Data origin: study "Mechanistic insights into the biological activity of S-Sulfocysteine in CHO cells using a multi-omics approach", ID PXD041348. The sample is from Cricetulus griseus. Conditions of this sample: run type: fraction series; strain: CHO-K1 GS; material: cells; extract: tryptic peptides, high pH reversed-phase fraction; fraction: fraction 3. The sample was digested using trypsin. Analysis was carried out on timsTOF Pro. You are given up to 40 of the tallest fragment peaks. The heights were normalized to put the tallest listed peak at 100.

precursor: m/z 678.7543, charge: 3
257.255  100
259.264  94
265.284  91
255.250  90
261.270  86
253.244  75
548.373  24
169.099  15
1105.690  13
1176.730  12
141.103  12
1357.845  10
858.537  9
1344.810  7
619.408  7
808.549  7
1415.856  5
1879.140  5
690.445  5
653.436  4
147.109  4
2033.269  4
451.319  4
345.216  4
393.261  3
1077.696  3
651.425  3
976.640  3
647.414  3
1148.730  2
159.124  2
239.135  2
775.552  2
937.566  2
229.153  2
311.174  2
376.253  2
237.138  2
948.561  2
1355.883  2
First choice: (tmtpro)-AK(tmtpro)PAEAPAAAPK(tmtpro) [90%]
Calculated monoisotopic mass: 2033.2455 Da; Precursor mass error: -2.2 ppm; Intensity explained: 14%; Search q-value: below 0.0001; Observed mass: 2033.241 Da; Residues the ladder does not order: P3-A4, P7-A8
What each peak is: 376.253 b1, 451.319 y1, 548.373 y2, 619.408 y3, 690.445 y4, 808.549 b2, 858.537 y6, 976.640 b4, 1077.696 a5, 1105.690 b5, 1148.730 a6, 1176.730 b6, 1344.810 b8, 1415.856 b9